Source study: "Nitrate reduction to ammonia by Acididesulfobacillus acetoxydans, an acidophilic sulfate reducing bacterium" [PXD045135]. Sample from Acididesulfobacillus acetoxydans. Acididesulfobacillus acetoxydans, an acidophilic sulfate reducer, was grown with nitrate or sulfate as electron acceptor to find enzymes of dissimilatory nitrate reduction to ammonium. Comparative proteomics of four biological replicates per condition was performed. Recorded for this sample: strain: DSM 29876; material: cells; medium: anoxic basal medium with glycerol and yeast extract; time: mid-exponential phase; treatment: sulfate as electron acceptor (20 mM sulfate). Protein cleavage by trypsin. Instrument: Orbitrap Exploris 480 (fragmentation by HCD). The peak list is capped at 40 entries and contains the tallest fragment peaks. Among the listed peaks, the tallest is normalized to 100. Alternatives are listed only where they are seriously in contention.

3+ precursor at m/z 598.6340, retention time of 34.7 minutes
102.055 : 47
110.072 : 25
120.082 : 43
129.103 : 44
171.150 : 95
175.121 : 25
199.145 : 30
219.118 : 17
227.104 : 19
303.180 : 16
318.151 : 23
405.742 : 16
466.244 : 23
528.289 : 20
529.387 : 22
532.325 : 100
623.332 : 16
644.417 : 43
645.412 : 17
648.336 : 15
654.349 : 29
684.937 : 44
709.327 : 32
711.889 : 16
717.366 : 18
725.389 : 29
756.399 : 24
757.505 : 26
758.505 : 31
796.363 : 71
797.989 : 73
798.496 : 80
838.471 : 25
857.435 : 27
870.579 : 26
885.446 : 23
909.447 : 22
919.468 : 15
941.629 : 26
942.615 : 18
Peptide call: M[+15.9949]VAPIVEELSNEYAGR
Confidence: 0.99
PTMs: oxidation on M1 | Chemical formula: C77H124N20O27S | Error: +7.6 ppm | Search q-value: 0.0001 | Protein: Thioredoxin (DEACI_2381, A0A8S0WP64) | Order taken from the database: M1-A3, P4-I5, V6-E7, N11-E12, A14-G15
Fragment matches:
mz,ion
102.055,immonium E
175.121,y1
219.118,a2
303.180,y3
318.151,b3
466.244,y4
528.289,b5
709.327,y6
756.399,b7
796.363,y7
885.446,b8
909.447,y8